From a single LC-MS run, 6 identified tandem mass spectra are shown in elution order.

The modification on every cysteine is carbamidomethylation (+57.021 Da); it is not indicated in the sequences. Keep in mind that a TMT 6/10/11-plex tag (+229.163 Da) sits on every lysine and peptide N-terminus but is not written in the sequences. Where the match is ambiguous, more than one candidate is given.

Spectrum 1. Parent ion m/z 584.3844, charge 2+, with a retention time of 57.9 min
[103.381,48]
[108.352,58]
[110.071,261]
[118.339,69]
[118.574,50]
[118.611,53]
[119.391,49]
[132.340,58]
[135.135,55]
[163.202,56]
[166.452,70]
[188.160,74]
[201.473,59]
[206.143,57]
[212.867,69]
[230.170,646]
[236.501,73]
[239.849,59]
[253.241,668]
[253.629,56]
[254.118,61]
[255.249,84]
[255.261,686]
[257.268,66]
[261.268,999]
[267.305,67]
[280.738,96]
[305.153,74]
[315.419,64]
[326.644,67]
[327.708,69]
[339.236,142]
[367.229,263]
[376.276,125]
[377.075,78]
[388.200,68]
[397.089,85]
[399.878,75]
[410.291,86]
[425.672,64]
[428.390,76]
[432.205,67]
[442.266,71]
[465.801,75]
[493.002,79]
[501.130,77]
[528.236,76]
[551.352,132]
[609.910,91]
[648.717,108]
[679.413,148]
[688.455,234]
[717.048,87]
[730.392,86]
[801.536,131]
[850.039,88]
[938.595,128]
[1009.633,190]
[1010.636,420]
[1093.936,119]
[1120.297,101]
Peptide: HIALAGK
Confidence in the match: 85%
Calculated mass: 1166.7541 Da
Order taken from the database: L4-G6
Ion assignments: 230.170 -> tag ion, 367.229 -> b1, 110.071 -> Imm-H, 688.455 -> y5, 339.236 -> a1, 551.352 -> b3, 801.536 -> y6, 376.276 -> y1

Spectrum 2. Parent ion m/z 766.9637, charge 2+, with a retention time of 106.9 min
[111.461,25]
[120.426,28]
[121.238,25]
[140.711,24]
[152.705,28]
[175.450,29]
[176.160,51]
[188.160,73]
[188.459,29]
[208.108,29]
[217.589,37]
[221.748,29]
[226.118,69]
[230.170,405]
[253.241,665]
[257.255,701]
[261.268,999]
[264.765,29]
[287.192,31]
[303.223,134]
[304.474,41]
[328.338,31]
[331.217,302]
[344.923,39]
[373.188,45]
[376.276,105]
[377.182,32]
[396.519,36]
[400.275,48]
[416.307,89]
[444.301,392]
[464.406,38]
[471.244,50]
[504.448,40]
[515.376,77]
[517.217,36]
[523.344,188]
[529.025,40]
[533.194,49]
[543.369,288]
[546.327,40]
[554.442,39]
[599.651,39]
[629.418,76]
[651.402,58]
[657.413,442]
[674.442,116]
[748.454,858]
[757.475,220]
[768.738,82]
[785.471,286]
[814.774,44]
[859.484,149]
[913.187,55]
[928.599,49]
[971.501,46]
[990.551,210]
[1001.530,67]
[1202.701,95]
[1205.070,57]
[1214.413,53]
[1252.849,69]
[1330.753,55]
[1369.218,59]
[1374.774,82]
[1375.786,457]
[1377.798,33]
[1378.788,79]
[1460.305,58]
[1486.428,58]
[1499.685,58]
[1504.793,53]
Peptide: TLVNQPQFK
Confidence in the match: 99%
Calculated mass: 1531.9128 Da
Order taken from the database: none
Ion assignments: 748.454 -> y4, 657.413 -> b4, 230.170 -> tag ion, 444.301 -> b2, 331.217 -> b1, 543.369 -> b3, 785.471 -> b5, 757.475 -> a5, 990.551 -> y6, 523.344 -> y2, 859.484 -> y5-NH3, 303.223 -> a1, 376.276 -> y1, 1202.701 -> y8, 416.307 -> a2, 515.376 -> a3, 629.418 -> a4, 651.402 -> y3, 373.188 -> int. PQF

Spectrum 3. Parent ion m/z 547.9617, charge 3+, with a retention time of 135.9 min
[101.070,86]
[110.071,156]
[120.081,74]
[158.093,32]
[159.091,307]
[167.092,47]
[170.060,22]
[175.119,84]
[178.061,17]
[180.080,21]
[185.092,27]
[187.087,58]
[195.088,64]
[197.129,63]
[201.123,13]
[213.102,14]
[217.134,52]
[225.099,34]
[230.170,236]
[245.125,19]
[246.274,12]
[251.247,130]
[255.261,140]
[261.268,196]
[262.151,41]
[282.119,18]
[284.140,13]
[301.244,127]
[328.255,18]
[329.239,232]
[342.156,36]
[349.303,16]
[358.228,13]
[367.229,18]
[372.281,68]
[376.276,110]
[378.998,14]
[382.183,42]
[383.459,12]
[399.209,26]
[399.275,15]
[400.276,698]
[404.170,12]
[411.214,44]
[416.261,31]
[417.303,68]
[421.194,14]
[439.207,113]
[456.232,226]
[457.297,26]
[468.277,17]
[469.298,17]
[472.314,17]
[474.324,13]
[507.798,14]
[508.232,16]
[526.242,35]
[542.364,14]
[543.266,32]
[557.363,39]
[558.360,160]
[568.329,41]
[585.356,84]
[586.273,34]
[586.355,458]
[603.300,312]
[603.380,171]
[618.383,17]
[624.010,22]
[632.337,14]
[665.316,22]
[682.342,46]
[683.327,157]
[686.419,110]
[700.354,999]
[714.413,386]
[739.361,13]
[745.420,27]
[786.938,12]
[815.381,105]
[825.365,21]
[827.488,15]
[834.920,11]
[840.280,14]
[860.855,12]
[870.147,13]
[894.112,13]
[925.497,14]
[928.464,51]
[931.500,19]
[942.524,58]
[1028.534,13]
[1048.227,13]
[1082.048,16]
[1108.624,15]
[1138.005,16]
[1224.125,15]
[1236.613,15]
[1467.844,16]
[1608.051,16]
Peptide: VAWQIDPFGHSR
Confidence in the match: 99%
Calculated mass: 1640.8626 Da
Order taken from the database: none
Ion assignments: 700.354 -> y6, 400.276 -> b2, 586.355 -> b3, 714.413 -> b4, 603.300 -> y5, 159.091 -> Imm-W, 230.170 -> tag ion, 329.239 -> b1, 456.232 -> y4, 558.360 -> a3, 683.327 -> y6-NH3, 110.071 -> Imm-H, 301.244 -> a1, 439.207 -> y4-NH3, 686.419 -> a4, 815.381 -> y7, 101.070 -> Imm-Q, 175.119 -> y1, 120.081 -> Imm-F, 372.281 -> a2, 195.088 -> int. GH, 942.524 -> b6, 928.464 -> y8, 167.092 -> int. GH-CO, 682.342 -> y6-H2O, 382.183 -> y3-NH3, 262.151 -> y2, 342.156 -> int. FGH, 526.242 -> int. PFGHS, 225.099 -> int. HS, 586.273 -> y5-NH3, 158.093 -> y1-NH3, 399.209 -> y3, 245.125 -> y2-NH3, 282.119 -> int. GHS, 925.497 -> b6-NH3

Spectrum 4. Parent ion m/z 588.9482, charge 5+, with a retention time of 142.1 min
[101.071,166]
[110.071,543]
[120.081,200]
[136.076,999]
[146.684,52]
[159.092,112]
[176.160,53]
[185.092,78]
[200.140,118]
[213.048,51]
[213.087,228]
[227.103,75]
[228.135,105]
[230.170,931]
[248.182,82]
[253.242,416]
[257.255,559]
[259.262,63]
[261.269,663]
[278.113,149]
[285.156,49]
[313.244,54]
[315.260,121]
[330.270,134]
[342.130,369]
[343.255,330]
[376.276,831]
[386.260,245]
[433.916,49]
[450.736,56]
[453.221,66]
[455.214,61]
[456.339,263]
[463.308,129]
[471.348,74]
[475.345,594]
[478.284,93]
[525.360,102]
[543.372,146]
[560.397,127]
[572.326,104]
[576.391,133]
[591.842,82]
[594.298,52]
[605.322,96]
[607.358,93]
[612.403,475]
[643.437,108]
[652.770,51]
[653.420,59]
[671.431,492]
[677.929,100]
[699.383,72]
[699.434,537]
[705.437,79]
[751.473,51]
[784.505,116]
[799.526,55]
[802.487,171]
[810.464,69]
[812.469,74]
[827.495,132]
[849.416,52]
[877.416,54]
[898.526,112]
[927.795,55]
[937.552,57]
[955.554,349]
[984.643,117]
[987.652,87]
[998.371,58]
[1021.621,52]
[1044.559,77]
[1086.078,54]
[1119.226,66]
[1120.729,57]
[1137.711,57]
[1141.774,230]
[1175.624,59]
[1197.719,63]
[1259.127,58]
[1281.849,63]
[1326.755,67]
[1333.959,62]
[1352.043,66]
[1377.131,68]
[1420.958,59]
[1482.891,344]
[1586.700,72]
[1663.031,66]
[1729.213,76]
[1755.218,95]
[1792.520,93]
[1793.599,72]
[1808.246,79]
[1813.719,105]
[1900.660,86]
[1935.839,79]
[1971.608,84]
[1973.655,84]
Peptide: IISQIKPDEIYNLGAQSHVK
Confidence in the match: 99%
Calculated mass: 2939.7053 Da
Order taken from the database: I5-K6, P7-E9, I10-Y11, N12-L13
Ion assignments: 136.076 -> Imm-Y, 230.170 -> tag ion, 376.276 -> y1, 475.345 -> y2, 110.071 -> Imm-H, 699.434 -> y4, 671.431 -> b4, 612.403 -> y3, 342.130 -> int. PDE, 955.554 -> y7, 1482.891 -> b9, 343.255 -> b1, 456.339 -> b2, 1141.774 -> b6, 213.087 -> int. PD, 101.071 -> Imm-Q, 278.113 -> int. YN, 543.372 -> b3, 827.495 -> y5, 315.260 -> a1, 200.140 -> int. NL-CO, 898.526 -> y6, 643.437 -> a4, 228.135 -> int. NL, 525.360 -> b3-H2O, 478.284 -> y7 2+, 591.842 -> y9 2+, 185.092 -> int. PD-CO, 471.348 -> int. IK, 810.464 -> y5-NH3, 455.214 -> int. PDEI, 653.420 -> b4-H2O, 937.552 -> y7-H2O, 285.156 -> int. NLG

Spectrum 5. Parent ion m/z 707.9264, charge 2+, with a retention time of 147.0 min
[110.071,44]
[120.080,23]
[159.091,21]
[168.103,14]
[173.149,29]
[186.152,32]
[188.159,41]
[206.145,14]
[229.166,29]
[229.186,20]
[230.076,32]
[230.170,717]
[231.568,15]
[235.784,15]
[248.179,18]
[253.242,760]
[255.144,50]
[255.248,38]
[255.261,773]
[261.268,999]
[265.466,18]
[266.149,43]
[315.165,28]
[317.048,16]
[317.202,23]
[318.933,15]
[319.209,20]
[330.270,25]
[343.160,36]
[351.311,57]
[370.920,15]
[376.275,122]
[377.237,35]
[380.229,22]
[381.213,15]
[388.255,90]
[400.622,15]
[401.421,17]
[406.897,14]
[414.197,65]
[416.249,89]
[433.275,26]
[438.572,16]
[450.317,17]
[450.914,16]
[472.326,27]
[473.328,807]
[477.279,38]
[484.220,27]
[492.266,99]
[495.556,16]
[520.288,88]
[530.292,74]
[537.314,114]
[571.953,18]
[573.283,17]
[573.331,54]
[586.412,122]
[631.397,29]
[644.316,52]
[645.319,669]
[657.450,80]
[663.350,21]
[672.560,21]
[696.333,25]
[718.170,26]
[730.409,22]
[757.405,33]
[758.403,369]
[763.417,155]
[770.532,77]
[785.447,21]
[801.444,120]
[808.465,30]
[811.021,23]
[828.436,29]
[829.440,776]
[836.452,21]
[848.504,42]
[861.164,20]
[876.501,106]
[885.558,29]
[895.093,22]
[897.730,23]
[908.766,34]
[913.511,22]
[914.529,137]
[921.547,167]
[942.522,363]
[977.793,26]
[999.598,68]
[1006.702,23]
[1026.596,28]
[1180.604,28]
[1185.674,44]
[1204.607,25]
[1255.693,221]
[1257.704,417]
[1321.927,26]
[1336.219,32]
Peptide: WNDLALPK
Confidence in the match: 99%
Calculated mass: 1413.8386 Da
Order taken from the database: none
Ion assignments: 473.328 -> y2, 829.440 -> b5, 230.170 -> tag ion, 645.319 -> b3, 758.403 -> b4, 942.522 -> b6, 914.529 -> a6, 376.275 -> y1, 586.412 -> y3, 801.444 -> a5, 388.255 -> a1, 416.249 -> b1, 657.450 -> y4, 770.532 -> y5, 530.292 -> b2, 999.598 -> y7, 414.197 -> int. NDLA, 343.160 -> int. NDL, 885.558 -> y6, 730.409 -> a4, 159.091 -> Imm-W
Looks chimeric with: FDLTGIPPAPR [z=2] - 492.266 -> b2, 537.314 -> y5, 763.417 -> b5, 808.465 -> y8, 876.501 -> b6, 921.547 -> y9

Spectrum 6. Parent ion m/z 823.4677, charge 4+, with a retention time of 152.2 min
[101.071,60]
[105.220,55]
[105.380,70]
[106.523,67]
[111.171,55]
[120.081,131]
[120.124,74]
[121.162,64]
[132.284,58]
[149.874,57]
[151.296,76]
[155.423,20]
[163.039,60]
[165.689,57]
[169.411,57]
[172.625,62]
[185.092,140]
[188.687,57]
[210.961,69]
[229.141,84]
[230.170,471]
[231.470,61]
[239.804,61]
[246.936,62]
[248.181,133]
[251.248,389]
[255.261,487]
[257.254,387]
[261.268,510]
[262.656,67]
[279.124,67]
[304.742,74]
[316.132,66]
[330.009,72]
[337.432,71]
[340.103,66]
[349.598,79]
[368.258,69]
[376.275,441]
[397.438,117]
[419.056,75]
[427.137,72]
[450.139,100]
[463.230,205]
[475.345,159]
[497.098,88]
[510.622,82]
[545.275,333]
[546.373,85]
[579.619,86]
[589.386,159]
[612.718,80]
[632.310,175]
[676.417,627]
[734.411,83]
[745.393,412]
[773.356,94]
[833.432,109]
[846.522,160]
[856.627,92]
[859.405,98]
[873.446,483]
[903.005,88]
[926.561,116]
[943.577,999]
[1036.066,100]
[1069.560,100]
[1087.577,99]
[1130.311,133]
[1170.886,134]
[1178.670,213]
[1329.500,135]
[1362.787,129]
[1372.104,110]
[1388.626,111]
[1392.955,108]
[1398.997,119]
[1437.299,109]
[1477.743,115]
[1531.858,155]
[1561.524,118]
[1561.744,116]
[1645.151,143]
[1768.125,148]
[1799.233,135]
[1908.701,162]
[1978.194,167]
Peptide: EADSLQLTVKPMSSVTTTPGLSNVK
Confidence in the match: 90%
Calculated mass: 3289.8412 Da
Order taken from the database: E1-D3, L7-T8, V9-T18, G20-L21
Ion assignments: 943.577 -> y7, 676.417 -> y4, 873.446 -> b6, 230.170 -> tag ion, 376.275 -> y1, 745.393 -> b5, 545.275 -> b3, 632.310 -> b4, 846.522 -> y6, 475.345 -> y2, 589.386 -> y3, 926.561 -> y7-NH3, 1069.560 -> b8-H2O, 1087.577 -> b8, 316.132 -> int. PMS, 101.071 -> Imm-Q

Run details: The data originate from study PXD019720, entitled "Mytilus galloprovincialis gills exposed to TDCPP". The sample derives from Mytilus galloprovincialis. Sample details: run type: fraction series; material: gills; mixed conditions: control, solvent control (acetone) and TDCPP 10 µg/L at 7 and 28 days; extract: high pH reversed-phase peptide fraction; fraction: fraction 7. The digesting enzyme was trypsin. Measurements were performed with LTQ Orbitrap Elite as the instrument.